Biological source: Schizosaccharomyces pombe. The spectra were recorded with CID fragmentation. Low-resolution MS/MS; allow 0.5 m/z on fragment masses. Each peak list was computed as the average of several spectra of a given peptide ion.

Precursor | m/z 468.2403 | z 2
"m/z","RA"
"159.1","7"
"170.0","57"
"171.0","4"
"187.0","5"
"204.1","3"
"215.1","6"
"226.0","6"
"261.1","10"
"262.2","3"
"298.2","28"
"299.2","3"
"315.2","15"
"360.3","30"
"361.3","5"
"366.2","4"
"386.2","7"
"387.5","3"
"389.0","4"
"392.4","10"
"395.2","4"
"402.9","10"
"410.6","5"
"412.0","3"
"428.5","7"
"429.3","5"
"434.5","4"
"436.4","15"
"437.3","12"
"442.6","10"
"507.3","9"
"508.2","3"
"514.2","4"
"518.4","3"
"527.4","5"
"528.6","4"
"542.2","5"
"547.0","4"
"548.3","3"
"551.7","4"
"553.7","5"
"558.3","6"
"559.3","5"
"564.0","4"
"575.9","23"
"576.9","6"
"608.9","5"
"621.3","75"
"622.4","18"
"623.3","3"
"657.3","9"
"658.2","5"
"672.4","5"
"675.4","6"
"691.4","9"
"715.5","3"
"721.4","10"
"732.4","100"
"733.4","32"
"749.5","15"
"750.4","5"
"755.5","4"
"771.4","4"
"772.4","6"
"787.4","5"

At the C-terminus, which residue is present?
K (lysine).

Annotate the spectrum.
261.1 is y2 +NK | 360.3 is y3 +V | 507.3 is y4 +F | 621.3 is y5 +N | 749.5 is y6 +Q | 315.2 is b2 +WQ | 675.4 is b5 +NFV | 732.4 is y6-NH3 | 298.2 is b2-NH3 | 558.3 is b4-H2O | 657.3 is b5-H2O | 771.4 is b6-H2O | 772.4 is b6-NH3 | 361.3 is y3 isotope | 508.2 is y4 isotope | 622.4 is y5 isotope | 733.4 is y6-NH3 isotope | 750.4 is y6 isotope

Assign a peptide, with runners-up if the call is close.
WQNFVNK (prob. 99%)

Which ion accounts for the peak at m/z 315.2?
Peak m/z 315.2 -> b2: the first 2 residues (WQ), charge 1+.

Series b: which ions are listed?
b2 and b5.

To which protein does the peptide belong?
Extragenic suppressor of kinetochore protein 1 (ekc1, O74511), residues 636 to 642.

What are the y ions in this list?
y2, y3, y4, y5 and y6.